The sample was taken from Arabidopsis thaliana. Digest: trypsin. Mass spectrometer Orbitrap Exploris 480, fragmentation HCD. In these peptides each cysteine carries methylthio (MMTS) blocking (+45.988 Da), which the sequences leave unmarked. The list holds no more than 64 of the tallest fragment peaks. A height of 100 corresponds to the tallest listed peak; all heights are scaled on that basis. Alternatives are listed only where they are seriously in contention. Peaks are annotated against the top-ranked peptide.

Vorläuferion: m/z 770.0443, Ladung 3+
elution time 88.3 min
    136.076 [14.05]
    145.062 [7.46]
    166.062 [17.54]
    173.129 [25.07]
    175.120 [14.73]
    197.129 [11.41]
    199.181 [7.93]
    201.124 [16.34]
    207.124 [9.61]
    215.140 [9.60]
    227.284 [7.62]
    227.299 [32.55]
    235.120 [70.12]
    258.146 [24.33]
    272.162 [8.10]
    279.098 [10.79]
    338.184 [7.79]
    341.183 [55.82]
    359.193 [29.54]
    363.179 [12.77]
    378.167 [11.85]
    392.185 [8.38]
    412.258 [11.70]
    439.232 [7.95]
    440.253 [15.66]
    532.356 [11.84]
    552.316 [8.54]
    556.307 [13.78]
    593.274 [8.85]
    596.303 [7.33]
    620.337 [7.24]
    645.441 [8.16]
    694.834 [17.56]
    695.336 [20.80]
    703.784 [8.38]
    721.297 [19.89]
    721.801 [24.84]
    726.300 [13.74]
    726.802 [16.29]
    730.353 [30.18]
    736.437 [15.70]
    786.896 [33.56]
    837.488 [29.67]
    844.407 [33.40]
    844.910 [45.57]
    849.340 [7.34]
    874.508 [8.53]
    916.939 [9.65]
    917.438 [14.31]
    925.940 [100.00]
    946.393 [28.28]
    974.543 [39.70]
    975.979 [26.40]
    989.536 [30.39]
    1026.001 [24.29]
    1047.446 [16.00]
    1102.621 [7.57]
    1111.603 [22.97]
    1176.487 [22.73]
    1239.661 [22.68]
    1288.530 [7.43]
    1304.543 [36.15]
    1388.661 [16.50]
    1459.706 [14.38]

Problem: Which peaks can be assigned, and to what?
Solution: 175.120 [y1 +R] | 338.184 [y2 +Y] | 439.232 [y3 +T] | 552.316 [y4 +L] | 736.437 [y6 +AL] | 837.488 [y7 +T] | 974.543 [y8 +H] | 1111.603 [y9 +H] | 556.307 [y9²⁺] | 1239.661 [y11 +GA] | 620.337 [y11²⁺] | 1388.661 [y12 +C] | 694.834 [y12²⁺] | 1459.706 [y13 +A] | 730.353 [y13²⁺] | 786.896 [y14²⁺ +I] | 844.407 [y15²⁺ +D] | 925.940 [y16²⁺ +Y] | 1026.001 [y18²⁺ +TV] | 145.062 [b2 +SG] | 258.146 [b3 +L] | 359.193 [b4 +T] | 916.939 [y16-H2O²⁺] | 341.183 [b4-H2O] | 440.253 [b5-H2O] | 173.129 [internal TV-CO] | 197.129 [internal LT-H2O] | 201.124 [internal TV] | 215.140 [internal LT] | 272.162 [internal GLT] | 279.098 [internal YD] | 378.167 [internal VYD] | 392.185 [internal YDI] | 136.076 [Y immonium] | 695.336 [y12²⁺ M+1] | 844.910 [y15²⁺ M+1] | 917.438 [y16-H2O²⁺ M+1]

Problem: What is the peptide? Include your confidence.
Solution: SGLTVYDIACGAHHTALLTYR 0.99

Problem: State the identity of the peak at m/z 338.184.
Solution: m/z 338.184 is labelled y2, which refers to the last 2 residues (YR), charge 1+.

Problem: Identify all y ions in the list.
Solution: y1, y2, y3, y4, y6, y7, y8, y9, y11, y12, y13, y14, y15, y16 and y18.

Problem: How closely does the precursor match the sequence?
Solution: Theoretical m/z 770.0453; mass error -1.3 ppm.

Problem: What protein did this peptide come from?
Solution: Regulator of chromosome condensation (RCC1) family protein (C24_LOCUS21845, A0A5S9Y3Q2), residues 261 to 281 (not unique: other genes encoding it, 4).